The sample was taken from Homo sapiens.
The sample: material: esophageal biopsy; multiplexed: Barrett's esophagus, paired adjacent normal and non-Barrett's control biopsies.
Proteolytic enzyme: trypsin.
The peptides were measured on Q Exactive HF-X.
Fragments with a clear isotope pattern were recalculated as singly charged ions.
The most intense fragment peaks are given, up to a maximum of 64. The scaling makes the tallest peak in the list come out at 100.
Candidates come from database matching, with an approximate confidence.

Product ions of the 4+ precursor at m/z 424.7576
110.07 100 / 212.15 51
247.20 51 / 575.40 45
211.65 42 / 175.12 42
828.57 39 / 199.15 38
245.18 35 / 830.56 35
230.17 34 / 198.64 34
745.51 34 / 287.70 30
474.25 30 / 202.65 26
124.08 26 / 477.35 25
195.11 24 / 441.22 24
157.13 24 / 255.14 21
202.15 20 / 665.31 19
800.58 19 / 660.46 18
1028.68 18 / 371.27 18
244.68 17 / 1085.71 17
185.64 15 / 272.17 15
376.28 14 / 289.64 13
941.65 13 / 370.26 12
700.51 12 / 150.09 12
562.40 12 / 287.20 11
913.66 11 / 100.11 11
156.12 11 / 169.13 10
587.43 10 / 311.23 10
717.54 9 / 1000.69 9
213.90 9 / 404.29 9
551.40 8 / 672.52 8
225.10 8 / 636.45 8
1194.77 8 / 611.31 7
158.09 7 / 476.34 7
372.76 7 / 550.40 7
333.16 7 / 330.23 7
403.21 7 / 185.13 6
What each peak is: {"imm H": 110.07, "y1": 175.12, "b3": 828.57, "tag ion": 230.17, "y4": 474.25, "y2-NH3": 255.14, "a3": 800.58, "b5": 1028.68, "b6": 1085.71, "y2": 272.17, "b4": 941.65, "b2": 700.51, "a4": 913.66, "b1": 587.43, "a5": 1000.69, "a2": 672.52, "y5": 611.31, "y1-NH3": 158.09, "y3": 403.21}
Interpretation: (tmt)-K(tmt)LQLSGHAMPR - secure
Modified residues: a TMT 6/10/11-plex tag on the N-terminus and a TMT 6/10/11-plex tag on K1
Monoisotopic mass: 1695.0020 Da
Error: -0.4 ppm
Share of listed intensity explained: 32%
Bonds covered: 10 of 10
Precursor neutral mass: 1695.001 Da
Order taken from the database: none